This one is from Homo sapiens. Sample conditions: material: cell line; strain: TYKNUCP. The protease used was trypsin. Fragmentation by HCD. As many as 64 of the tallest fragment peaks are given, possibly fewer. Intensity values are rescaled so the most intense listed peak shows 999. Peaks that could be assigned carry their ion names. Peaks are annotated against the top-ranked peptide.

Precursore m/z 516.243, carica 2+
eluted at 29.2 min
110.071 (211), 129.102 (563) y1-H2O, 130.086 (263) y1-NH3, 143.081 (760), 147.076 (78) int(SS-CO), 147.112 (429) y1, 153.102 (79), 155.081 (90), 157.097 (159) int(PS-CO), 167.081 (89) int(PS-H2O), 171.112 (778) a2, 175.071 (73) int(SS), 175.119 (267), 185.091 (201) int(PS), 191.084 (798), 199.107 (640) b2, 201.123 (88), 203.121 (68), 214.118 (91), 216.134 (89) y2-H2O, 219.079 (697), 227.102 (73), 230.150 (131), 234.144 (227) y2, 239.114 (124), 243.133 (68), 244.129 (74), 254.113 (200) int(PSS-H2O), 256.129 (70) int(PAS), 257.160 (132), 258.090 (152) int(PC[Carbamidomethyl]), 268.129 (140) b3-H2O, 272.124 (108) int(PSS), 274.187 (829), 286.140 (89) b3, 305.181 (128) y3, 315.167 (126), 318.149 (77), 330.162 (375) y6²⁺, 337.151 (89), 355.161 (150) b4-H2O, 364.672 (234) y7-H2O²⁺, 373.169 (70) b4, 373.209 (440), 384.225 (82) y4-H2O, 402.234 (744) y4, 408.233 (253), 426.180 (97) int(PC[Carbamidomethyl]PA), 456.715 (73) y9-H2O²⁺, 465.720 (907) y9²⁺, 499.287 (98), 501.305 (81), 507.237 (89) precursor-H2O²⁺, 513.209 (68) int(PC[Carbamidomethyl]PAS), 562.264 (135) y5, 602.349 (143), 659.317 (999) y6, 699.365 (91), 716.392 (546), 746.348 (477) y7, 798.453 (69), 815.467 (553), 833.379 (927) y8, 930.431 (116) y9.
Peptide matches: {"TPSSPC[Carbamidomethyl]PASK": "firm"}
PTMs: carbamidomethylation on C6
Chemical formula: C42H70N12O16S
Calculated monoisotopic mass: 1030.4753 Da
Backbone bonds with an ion: 9 of 9
Protein match: Inner centromere protein (INCENP, Q9NQS7)
Measured neutral mass: 1030.471 Da
Order not shown by the fragments: none